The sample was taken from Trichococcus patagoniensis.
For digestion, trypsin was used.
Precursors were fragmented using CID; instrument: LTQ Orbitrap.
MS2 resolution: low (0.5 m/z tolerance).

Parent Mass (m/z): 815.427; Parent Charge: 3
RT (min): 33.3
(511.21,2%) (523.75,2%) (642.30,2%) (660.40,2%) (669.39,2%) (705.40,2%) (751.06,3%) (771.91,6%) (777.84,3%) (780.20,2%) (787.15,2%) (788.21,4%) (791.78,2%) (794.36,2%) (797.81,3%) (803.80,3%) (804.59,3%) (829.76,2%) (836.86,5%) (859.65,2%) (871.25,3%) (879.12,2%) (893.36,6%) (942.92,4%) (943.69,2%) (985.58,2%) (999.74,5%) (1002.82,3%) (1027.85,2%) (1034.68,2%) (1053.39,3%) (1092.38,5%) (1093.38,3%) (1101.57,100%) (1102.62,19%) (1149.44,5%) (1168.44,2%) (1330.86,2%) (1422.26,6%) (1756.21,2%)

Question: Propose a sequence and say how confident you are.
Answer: NKPTFTPHVDTGDYVIVINADK (0.99)

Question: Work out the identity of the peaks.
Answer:
787.15,b14++
829.76,y15++
836.86,b15++
871.25,y8
893.36,b16++
942.92,b17++
1002.82,y18++
1053.39,y19++
1101.57,y20++

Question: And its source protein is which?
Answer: Large ribosomal subunit protein uL13 (rplM, A0A2T5IHD5), residues 41 to 62.

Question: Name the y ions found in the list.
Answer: y8, y15, y18, y19 and y20.

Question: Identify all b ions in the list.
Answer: b14, b15, b16 and b17.